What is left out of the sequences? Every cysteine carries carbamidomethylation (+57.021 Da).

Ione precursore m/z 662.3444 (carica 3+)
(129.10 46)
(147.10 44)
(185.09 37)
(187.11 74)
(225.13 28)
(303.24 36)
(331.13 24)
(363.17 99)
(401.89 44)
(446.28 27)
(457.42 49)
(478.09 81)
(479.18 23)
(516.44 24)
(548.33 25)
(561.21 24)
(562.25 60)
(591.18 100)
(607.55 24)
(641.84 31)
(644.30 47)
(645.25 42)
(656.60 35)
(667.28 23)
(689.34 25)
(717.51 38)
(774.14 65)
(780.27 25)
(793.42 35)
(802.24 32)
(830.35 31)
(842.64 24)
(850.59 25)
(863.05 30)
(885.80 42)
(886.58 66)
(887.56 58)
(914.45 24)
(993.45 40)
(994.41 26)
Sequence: TLSHLDISSNDLKDEGLK
Estimated confidence: very strong, 99%
Modifications: none
Chemical formula: C84H141N23O32
Error: +0.0 ppm
Backbone bonds with an ion: 12 of 17
Residues the ladder does not order: T1-L2, N10-D11, E15-L17
What each peak is: 129.10: y1-H2O+; 147.10: y1+; 187.11: a2+; 401.89: y7++; 446.28: y4+; 478.09: b9++; 516.44: y9++ or y14+++; 561.21: y5+; 562.25: y15+++; 591.18: y16+++; 656.60: precursor-H2O+++; 667.28: b6+; 689.34: y6+; 717.51: y13++; 774.14: y14++; 780.27: b7+; 802.24: y7+; 842.64: y15++; 885.80: y16++

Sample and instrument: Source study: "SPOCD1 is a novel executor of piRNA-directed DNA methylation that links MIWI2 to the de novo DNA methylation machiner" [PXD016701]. The material is from Mus musculus. Sample details: material: foetal testis; time: embryonic day 16.5; genotype: Spocd1 HA-tagged (Spocd1HA/+); treatment: benzonase; extract: anti-HA immunoprecipitation. The proteins had been digested by trypsin. The instrument was Orbitrap Fusion Lumos, and the fragmentation method was HCD. Expect fragment mass errors of up to 0.5 m/z.